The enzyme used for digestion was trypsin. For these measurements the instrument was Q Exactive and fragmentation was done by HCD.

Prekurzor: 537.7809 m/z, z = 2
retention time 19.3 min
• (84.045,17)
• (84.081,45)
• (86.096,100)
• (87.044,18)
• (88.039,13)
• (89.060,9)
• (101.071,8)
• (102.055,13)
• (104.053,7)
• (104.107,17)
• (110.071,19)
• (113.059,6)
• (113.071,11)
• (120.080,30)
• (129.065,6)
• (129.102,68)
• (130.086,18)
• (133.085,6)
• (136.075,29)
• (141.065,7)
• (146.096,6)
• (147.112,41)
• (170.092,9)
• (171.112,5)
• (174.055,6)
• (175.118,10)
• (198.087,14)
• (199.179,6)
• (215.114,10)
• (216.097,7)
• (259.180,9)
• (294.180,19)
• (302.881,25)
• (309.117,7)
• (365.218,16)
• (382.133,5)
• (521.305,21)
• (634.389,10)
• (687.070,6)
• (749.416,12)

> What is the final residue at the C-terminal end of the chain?
K, lysine.

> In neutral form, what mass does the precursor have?
1073.547 Da = 2 × (m/z − 1.00728).

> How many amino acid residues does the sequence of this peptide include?
Number of residues: 10.

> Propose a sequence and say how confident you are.
(+26.02)-NGQDLGVAFK
Estimated probability: 85%

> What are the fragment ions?
147.112 y1; 294.180 y2; 365.218 y3; 521.305 y5; 634.389 y6; 749.416 y7; 141.065 b1; 198.087 b2; 129.102 y1-H2O; 130.086 y1-NH3; 309.117 b3-NH3; 113.071 a1; 170.092 a2; 171.112 internal LG; 84.045 Q-NH3 immonium; 84.081 K-NH3 immonium; 86.096 L/I immonium; 88.039 D immonium; 101.071 Q immonium; 120.080 F immonium

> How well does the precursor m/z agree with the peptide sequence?
The calculated m/z is 537.7826, so the error is -3.1 ppm.